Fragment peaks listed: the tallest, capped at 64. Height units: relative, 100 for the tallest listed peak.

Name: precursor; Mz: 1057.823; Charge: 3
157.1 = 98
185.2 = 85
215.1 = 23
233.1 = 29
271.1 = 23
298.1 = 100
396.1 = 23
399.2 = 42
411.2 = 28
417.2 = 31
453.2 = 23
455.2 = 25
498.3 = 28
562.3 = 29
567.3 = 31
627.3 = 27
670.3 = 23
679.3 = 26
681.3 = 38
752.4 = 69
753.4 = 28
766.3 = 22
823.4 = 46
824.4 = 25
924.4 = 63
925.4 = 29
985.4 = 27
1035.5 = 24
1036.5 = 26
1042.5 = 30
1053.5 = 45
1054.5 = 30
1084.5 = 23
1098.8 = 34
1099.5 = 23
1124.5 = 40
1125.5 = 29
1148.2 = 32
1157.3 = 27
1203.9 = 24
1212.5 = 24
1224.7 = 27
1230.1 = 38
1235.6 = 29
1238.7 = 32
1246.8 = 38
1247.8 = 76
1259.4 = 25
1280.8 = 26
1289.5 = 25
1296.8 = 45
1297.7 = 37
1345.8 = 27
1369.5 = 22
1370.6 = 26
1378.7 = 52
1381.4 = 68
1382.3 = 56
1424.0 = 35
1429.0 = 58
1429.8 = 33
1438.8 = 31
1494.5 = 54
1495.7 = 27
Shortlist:
  AIMTYVSC[Carbamidomethyl]FYHAFAGAEQAETAANRIC[Trioxidation]K | 85%
PTMs: carbamidomethylation on C8 and trioxidation on C27
Chemical formula: C137H207N37O44S3
Backbone bonds with an ion: 15 of 27
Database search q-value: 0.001
Measured neutral mass: 3170.447 Da
Peak identities: 157.1 [a2], 185.2 [b2], 298.1 [y2], 399.2 [b4-H2O], 411.2 [y3], 417.2 [b4], 562.3 [b5-H2O], 567.3 [y4], 679.3 [b6], 681.3 [y5], 752.4 [y6], 753.4 [y6+i], 766.3 [b7], 823.4 [y7], 824.4 [y7+i], 924.4 [y8], 925.4 [y8+i], 1035.5 [y9-H2O], 1036.5 [y9-NH3], 1053.5 [y9], 1054.5 [y9+i], 1124.5 [y10], 1125.5 [y10+i], 1203.9 [y21²⁺], 1235.6 [y11-NH3], 1296.8 [y23²⁺], 1381.4 [b25²⁺], 1429.0 [y25²⁺], 1494.5 [y26²⁺]

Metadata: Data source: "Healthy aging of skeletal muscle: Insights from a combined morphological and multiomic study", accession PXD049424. The sample comes from Homo sapiens. Digestion protease: trypsin. Setup: Orbitrap Fusion Lumos, HCD. Fragments were measured at unit resolution, so match them within 0.5 m/z.